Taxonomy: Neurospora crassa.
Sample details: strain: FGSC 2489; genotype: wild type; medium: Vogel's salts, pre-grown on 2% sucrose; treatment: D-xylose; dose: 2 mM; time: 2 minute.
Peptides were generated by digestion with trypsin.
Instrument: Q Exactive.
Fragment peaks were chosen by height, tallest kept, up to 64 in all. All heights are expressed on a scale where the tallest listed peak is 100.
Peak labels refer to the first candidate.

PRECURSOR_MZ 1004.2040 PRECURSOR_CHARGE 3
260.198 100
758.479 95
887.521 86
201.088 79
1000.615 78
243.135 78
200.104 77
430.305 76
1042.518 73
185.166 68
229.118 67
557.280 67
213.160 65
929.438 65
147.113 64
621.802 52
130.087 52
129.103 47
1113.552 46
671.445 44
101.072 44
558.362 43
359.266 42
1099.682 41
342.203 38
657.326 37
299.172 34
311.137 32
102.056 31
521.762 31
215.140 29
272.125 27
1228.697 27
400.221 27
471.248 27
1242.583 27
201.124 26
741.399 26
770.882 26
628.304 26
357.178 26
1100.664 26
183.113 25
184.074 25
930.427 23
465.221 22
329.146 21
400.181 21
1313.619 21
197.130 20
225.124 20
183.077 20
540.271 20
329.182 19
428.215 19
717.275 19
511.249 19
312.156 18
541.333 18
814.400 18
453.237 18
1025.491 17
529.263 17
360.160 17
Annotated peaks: y1 147.113, y2 260.198, y3 359.266, y4 430.305, y5 558.362, y6 671.445, y7 758.479, y8 887.521, y9 1000.615, y10 1099.682, y11 1228.697, b2 213.160, b6 471.248, b9 814.400, b10 929.438, b11 1042.518, b12 1113.552, b13 1242.583, b14 1313.619, y1-H2O 129.103, y1-NH3 130.087, y5-NH3 541.333, b7-H2O 540.271, b11-NH3 1025.491, a2 185.166, AE-H2O internal 183.077, SL-H2O internal 183.113, AQ internal 200.104, AE internal 201.088, SL internal 201.124, EL-CO internal 215.140, EL-H2O internal 225.124, DI internal 229.118, EL internal 243.135, AEA internal 272.125, AQV internal 299.172, EAQ-H2O internal 311.137, EAQ internal 329.146, SLQ internal 329.182, VEL internal 342.203, QDI internal 357.178, AEAQ internal 400.181, SLQA internal 400.221, QDIA internal 428.215, Q immonium 101.072, E immonium 102.056
Best match: IVSGGGSQQDIAEAQVELEVLESLQAVLK (99%)
Modified residues: none; Mass error: +1.0 ppm; Intensity explained: 81%; Bonds covered: 19 of 28; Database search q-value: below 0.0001; Protein match: ATP synthase subunit delta, mitochondrial (des, P56525); Precursor neutral mass: 3009.590 Da; Residues the ladder does not order: I1-V2, S3-G6, S7-Q9, Q15-L18